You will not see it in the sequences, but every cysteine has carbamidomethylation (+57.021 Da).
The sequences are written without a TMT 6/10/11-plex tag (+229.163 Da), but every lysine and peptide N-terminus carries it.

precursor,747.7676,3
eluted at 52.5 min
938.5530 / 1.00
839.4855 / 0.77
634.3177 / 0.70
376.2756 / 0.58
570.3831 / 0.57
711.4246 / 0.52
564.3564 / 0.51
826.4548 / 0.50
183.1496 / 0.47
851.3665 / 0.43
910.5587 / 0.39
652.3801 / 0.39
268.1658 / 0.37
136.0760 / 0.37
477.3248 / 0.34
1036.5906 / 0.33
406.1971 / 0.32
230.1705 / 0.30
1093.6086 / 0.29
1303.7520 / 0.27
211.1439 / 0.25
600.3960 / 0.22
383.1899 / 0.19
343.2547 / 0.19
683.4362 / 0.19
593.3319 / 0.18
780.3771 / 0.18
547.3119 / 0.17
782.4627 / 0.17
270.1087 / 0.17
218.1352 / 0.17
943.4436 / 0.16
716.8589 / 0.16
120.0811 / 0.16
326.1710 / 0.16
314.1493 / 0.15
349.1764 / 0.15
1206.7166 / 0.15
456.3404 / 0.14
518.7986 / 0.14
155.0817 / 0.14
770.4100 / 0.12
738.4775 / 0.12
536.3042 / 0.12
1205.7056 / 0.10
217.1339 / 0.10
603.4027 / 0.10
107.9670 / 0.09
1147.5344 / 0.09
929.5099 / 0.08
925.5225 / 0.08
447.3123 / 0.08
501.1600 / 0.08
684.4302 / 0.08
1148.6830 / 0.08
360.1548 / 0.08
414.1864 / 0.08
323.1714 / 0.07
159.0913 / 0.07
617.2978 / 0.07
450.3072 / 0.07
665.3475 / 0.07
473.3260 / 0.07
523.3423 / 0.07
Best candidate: ILNPDGVPLGPLDFSTK [99%]
Mods: only the fixed ones | Molecular formula: C98[13C]8H171N21[15N]2O29 | Precursor mass error: -0.6 ppm | Bond coverage: 13 of 16 | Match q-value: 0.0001 | Species: Rattus norvegicus | Neutral mass: 2240.281 Da | Order not shown by the fragments: P4-D5, P8-L9, P11-L12
Fragment annotation:
- 120.0811: immonium F
- 155.0817: GP internal
- 183.1496: PL-CO internal
- 211.1439: PL internal
- 230.1705: tag ion
- 268.1658: PLG internal
- 270.1087: PDG internal
- 326.1710: PLD internal
- 343.2547: b1+
- 376.2756: y1+
- 456.3404: b2+
- 477.3248: y2+
- 518.7986: y7++
- 547.3119: y8++
- 564.3564: y3+
- 570.3831: b3+
- 593.3319: PLGPLD internal
- 652.3801: y10++
- 711.4246: y4+
- 782.4627: b5+
- 826.4548: y5+
- 839.4855: b6+
- 910.5587: a7+
- 938.5530: b7+
- 1036.5906: y7+
- 1093.6086: y8+
- 1148.6830: b9+
- 1205.7056: b10+
- 1303.7520: y10+

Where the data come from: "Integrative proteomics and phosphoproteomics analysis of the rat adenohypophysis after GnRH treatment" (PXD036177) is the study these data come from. Sample origin: Rattus norvegicus. Conditions of this sample: material: adenohypophysis; multiplexed conditions: negative control and GnRH (gonadorelin) treated. Protease used: trypsin. Spectra were acquired by HCD fragmentation; the instrument was Q Exactive HF.